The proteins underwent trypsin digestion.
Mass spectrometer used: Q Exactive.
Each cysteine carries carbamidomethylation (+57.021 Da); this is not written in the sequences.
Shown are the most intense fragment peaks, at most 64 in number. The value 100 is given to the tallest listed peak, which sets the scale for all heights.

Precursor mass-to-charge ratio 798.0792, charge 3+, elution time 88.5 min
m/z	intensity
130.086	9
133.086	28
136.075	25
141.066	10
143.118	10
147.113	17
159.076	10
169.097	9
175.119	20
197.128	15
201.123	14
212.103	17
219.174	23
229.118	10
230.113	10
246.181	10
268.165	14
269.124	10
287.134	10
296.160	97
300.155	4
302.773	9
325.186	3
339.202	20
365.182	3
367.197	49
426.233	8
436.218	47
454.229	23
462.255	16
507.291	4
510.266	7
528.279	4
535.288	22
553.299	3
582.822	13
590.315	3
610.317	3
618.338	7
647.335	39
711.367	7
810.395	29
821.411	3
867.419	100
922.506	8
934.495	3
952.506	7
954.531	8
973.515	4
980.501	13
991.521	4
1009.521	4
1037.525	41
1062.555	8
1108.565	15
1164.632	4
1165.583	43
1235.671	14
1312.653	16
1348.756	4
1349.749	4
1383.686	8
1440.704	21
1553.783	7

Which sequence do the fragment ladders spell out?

Charge 3+ and m/z 798.0792 put the neutral mass of the precursor at 2391.216 Da.

y ladder as read from the C-terminus, with water plus a proton (19.018) as the base:
y1 147.113: +128.095 = K
y2 246.181: +99.068 = V
y4 462.255: +216.074 = a gap consistent with D + T, or E + S
y5 590.315: +128.060 = Q
y6 647.335: +57.020 = G
y7 810.395: +163.060 = Y
y8 867.419: +57.024 = G
y9 980.501: +113.082 = L/I
y10 1037.525: +57.024 = G
y11 1108.565: +71.040 = A
y12 1165.583: +57.018 = G
y13 1312.653: +147.070 = F
y14 1383.686: +71.033 = A
y15 1440.704: +57.018 = G
y16 1553.783: +113.079 = L/I
Gap between the last y ion and the whole peptide (MH+): 838.44 = an unassigned stretch

For the b series, read from the N-terminus and start from a proton (1.007):
b ion 296.160: +295.153 = an unassigned stretch
b ion 367.197: +71.037 = A
b ion 454.229: +87.032 = S
b ion 553.299: +99.070 = V
b ion 610.317: +57.018 = G
b ion 711.367: +101.050 = T
b ion 952.506: +241.139 = a gap consistent with L/I + Q
b ion 1009.521: +57.015 = G

From b 711.367, y 1553.783 and the neutral mass: 128.08 = Q

These steps get as far as (295.153 Da)ASVGTQLGAFGAGLGYGQ(216.074 Da)VK, leaving the gaps open. L is written for L/I.

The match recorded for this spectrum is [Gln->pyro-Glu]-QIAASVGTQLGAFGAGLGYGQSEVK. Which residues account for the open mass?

The gap of 295.153 is [Gln->pyro-Glu]-QIA, calculated 295.153.
The gap of 216.074 is SE, calculated 216.075.
Its calculated mass is 2391.207 Da, and the precursor gives 2391.216.

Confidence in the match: 99%
Fragment assignments:
130.086,y1-NH3
136.075,imm Y
141.066,AS-H2O internal
147.113,y1
159.076,AS internal
197.128,a2
201.123,EV-CO internal
212.103,TQ-H2O internal
229.118,EV internal
230.113,TQ internal
246.181,y2
268.165,a3
269.124,GTQ-H2O internal
287.134,GTQ internal
296.160,b3
339.202,a4
367.197,b4
426.233,a5
436.218,b5-H2O
454.229,b5
462.255,y4
510.266,y10-H2O^2+
535.288,b6-H2O
553.299,b6
590.315,y5
610.317,b7
647.335,y6
711.367,b8
810.395,y7
821.411,b9-H2O
867.419,y8
934.495,b10-H2O
952.506,b10
980.501,y9
991.521,b11-H2O
1009.521,b11
1037.525,y10
1062.555,b12-H2O
1108.565,y11
1165.583,y12
1312.653,y13
1383.686,y14
1440.704,y15
1553.783,y16